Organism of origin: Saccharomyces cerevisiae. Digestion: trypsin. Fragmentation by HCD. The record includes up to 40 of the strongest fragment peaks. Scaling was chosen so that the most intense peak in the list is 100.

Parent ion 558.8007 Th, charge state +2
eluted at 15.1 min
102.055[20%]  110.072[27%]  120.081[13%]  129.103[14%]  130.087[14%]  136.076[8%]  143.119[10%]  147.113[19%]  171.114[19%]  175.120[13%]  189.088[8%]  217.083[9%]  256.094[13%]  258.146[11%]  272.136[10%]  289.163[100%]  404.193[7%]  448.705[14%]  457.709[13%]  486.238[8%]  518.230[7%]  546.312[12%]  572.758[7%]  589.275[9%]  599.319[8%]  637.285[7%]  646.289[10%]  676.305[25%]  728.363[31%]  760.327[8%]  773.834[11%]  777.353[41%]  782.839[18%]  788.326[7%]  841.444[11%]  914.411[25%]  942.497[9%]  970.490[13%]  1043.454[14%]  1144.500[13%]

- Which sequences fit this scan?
  REAEIELEK
Confidence in the match: very strong

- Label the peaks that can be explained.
  * 102.055 = Imm-E
* 129.103 = y1-H2O
* 130.087 = y1-NH3
* 147.113 = y1
* 258.146 = y2-H2O
* 486.238 = b4
* 599.319 = b5
* 728.363 = b6
* 841.444 = b7
* 942.497 = a8
* 970.490 = b8

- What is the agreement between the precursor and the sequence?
  Using the theoretical m/z of 558.7984, one obtains an error of +4.1 ppm.

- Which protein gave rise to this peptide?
  MIOREX complex component 2 (COQ11, Q05892), residues 180 to 188.